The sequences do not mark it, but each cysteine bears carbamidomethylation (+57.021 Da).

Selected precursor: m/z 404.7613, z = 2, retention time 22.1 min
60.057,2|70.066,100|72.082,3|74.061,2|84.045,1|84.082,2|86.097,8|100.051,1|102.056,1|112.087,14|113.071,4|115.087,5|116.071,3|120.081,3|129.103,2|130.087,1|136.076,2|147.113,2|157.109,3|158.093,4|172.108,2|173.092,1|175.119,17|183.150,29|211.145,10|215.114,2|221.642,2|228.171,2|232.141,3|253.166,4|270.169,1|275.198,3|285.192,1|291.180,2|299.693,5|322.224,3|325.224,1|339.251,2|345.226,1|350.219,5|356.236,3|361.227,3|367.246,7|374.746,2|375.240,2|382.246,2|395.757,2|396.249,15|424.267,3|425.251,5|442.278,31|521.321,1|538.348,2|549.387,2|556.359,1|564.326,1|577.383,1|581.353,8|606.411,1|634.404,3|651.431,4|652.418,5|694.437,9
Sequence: PLRPIGR
Estimated confidence: moderate, 75%
Other contenders: PIRPIGR (very low, 20%)
These differ only by I and L, which have the same mass.
Precursor neutral mass: 807.508 Da
Fragment matches (top candidate):
m/z 175.119: y1
m/z 232.141: y2
m/z 345.226: y3
m/z 442.278: y4
m/z 221.642: y4^2
m/z 299.693: y5^2
m/z 356.236: y6^2
m/z 211.145: b2
m/z 367.246: b3
m/z 577.383: b5
m/z 634.404: b6
m/z 157.109: y1-H2O
m/z 158.093: y1-NH3
m/z 215.114: y2-NH3
m/z 424.267: y4-H2O
m/z 425.251: y4-NH3
m/z 581.353: y5-NH3
m/z 291.180: y5-NH3^2
m/z 694.437: y6-NH3
m/z 350.219: b3-NH3
m/z 183.150: a2
m/z 339.251: a3
m/z 549.387: a5
m/z 606.411: a6
m/z 395.757: prec-H2O^2
m/z 396.249: prec-NH3^2
m/z 70.066: immonium P
m/z 86.097: immonium L/I
m/z 112.087: immonium R-NH3

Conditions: The analysed material came from Arabidopsis thaliana. Recorded for this sample: treatment: bait: anti-FLAG immunoprecipitation; extract: anti-FLAG immunoprecipitate. Digest: trypsin. Spectra from Q Exactive, fragmentation method HCD.